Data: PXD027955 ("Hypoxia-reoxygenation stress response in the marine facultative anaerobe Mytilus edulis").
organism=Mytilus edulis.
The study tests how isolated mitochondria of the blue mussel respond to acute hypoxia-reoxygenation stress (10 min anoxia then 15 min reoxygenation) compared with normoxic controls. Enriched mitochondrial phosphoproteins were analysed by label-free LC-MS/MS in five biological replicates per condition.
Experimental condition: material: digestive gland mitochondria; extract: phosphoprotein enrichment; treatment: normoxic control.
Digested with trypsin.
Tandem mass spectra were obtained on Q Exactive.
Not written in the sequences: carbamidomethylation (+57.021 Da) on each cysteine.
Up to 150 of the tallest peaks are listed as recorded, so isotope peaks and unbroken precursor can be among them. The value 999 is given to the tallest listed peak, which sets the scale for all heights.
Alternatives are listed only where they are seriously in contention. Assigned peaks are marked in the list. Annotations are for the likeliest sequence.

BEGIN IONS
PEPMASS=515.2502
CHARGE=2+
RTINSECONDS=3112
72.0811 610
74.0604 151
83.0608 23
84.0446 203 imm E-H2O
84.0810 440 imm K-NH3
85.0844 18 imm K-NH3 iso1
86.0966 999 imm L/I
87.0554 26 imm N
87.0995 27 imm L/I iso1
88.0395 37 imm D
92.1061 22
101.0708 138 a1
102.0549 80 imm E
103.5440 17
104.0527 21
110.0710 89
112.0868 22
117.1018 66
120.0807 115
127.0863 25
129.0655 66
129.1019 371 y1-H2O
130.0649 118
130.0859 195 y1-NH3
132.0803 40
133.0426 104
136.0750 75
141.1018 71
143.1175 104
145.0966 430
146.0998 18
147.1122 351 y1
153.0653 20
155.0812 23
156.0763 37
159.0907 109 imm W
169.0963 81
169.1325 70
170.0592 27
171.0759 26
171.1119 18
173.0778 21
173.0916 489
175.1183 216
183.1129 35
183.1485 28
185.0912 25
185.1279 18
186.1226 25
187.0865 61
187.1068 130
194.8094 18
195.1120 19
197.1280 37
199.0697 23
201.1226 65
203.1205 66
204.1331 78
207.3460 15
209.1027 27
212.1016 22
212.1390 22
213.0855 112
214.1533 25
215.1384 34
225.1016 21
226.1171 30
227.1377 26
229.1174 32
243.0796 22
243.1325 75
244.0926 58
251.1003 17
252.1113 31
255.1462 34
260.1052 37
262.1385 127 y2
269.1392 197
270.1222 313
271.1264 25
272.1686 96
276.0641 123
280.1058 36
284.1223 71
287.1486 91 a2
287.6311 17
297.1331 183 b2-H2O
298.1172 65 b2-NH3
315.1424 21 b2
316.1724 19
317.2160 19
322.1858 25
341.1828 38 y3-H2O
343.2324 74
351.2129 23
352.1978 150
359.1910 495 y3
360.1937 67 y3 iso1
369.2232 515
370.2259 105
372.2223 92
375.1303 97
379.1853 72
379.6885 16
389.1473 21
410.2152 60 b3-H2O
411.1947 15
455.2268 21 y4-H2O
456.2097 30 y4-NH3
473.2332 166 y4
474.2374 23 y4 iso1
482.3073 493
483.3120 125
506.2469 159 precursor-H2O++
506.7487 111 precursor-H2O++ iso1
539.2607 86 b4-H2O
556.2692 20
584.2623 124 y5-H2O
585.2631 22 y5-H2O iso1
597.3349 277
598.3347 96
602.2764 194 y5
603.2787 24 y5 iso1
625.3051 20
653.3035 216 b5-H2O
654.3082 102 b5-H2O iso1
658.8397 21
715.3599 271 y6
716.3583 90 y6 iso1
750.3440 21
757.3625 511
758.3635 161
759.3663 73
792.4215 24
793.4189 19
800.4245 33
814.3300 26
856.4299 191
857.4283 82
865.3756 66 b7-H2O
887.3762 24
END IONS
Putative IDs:
#1 QWIENPDK, 90%
Calculated monoisotopic mass: 1028.4927 Da; Error: -6.7 ppm; Backbone bonds with an ion: 6 of 7; Measured neutral mass: 1028.486 Da; Order taken from the database: Q1-W2
Probably co-isolated: TAVCDIPPR (2+), giving b2 173.0916, y1 175.1183, y2 272.1686, y3 369.2232, y4 482.3073, y5 597.3349, y6 757.3625, y7 856.4299